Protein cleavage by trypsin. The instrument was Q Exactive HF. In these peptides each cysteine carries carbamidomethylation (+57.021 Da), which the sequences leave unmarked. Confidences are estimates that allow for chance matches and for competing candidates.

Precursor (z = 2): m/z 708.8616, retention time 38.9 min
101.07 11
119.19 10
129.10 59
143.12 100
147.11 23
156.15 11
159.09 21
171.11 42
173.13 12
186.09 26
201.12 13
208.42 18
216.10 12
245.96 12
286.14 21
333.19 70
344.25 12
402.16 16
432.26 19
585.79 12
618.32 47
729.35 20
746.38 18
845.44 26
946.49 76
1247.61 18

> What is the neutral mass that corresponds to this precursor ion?
Subtract 1.00728 from the m/z and multiply the result by 2: 1415.709 Da.

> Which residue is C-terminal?
K (lysine).

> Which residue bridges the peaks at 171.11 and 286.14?
The spacing comes out at 115.03. That corresponds to aspartate (D), residue mass 115.03.

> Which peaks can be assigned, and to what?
{"147.11": "y1", "333.19": "y2", "432.26": "y3", "618.32": "y5", "746.38": "y6", "845.44": "y7", "946.49": "y8", "171.11": "b2", "286.14": "b3", "129.10": "y1-H2O", "729.35": "y6-NH3", "143.12": "a2", "173.13": "int TV-CO", "186.09": "int GQ", "201.12": "int TV", "402.16": "int DGQT", "101.07": "imm(Q)", "159.09": "imm(W)"}

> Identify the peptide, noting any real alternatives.
VADGQTVQGEVWK
Estimated probability: 0.99